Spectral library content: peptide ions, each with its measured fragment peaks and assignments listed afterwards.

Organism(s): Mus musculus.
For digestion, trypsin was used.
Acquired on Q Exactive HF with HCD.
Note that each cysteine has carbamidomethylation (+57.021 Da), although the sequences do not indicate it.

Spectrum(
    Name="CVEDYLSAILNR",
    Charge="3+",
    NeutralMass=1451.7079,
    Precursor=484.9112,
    mz=[141.10,143.12,157.13,158.09,159.08,169.10,175.12,183.11,185.12,185.13,199.18,201.12,207.99,208.00,215.09,215.13,227.07,227.14,227.18,228.13,229.12,232.11,243.08,245.08,251.10,254.15,255.11,258.17,260.11,266.16,267.13,272.14,272.16,279.10,286.14,287.14,289.16,301.10,305.06,324.10,344.15,350.15,362.14,367.21,368.19,372.12,378.15,384.74,385.22,389.15,390.13,402.25,408.14,413.17,425.18,439.13,446.70,447.19,458.17,459.15,467.19,475.22,477.16,489.24,498.30,504.18,507.19,515.33,521.22,524.24,538.20,548.24,550.16,558.22,568.17,572.24,573.20,576.23,586.37,590.25,621.24,622.22,637.26,639.25,644.24,649.23,655.39,656.38,667.24,673.40,683.38,686.80,736.26,768.47,771.34,780.32,786.48,807.41,820.37,849.34],
    intensity=[2,2,12,4,6,3,22,4,5,4,4,3,12,12,6,2,1,2,2,3,2,36,1,7,3,2,3,6,21,2,2,15,7,3,2,2,21,2,4,3,3,3,2,2,4,1,5,2,11,13,3,90,5,4,7,3,2,3,2,3,8,1,3,1,3,44,4,69,2,2,2,2,2,2,4,3,2,5,43,2,2,4,1,18,2,4,7,4,25,100,3,3,2,4,2,3,3,2,2,4],
    label=["","","AI-CO internal","y1-NH3","SA internal","","y1","LS-H2O internal","","AI internal","IL-CO internal","LS internal","","","","","ED-H2O internal","","IL internal","LN internal","VE internal","a2","","ED internal","DY-CO internal","LSA-H2O internal","","y4^2","b2","","","y2-NH3","LSA internal","DY internal","","","y2","","","","VED internal","","","","","","","y7-H2O^2","y3-NH3","b3","EDY-H2O internal","y3","EDY internal","","","","","","","","","","","","y4-NH3","b4","","y4","EDYL internal","","","","","","","","","","y5","","","","","a5","","b5-H2O","y6-H2O","y6-NH3","b5","y6","","","","y7-H2O","","b6","y7","","","b7-H2O"]
)
Reliability: high

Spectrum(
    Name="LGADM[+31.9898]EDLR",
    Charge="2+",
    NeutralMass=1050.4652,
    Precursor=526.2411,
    mz=[141.07,143.08,143.12,145.06,147.11,155.08,159.11,161.04,171.11,173.13,175.11,175.12,178.05,179.05,187.11,197.13,199.11,201.12,202.03,208.10,208.21,208.22,208.23,210.03,212.10,213.03,213.12,214.08,226.08,231.03,235.12,240.14,242.15,244.09,244.13,246.02,246.18,255.07,259.02,276.05,276.06,288.20,293.09,300.06,302.15,304.04,304.16,305.06,307.48,325.17,325.96,339.08,353.69,361.19,387.10,389.20,403.23,418.23,430.08,477.21,507.27,516.31,517.12,529.69,532.28,578.31,588.34,599.26,602.21,603.35,660.37,695.30,706.37,729.39,737.35,747.40,751.40,777.40,810.33,821.39,876.46,877.48,881.37,938.28,938.39],
    intensity=[4,5,11,4,7,6,15,18,33,8,7,38,9,10,5,6,6,6,3,4,98,28,10,4,5,5,25,5,4,9,7,4,7,5,5,3,6,3,9,23,6,50,9,15,8,21,28,21,3,11,3,7,19,4,4,8,37,4,6,3,4,30,8,4,10,10,4,6,4,21,34,25,17,9,10,45,6,32,38,4,4,4,32,7,100],
    label=["","","a2","","","","","","b2","","","y1","","","","","","","","","","","","","","","","","","","","","b3","GAD internal","","","","","","","","y2","","","","","","","","","","","","","","","y3","","","","","","","","y4","","","","","","","y5","","","","","","","y6","","","","y7","","y8"]
)
Reliability: fairly high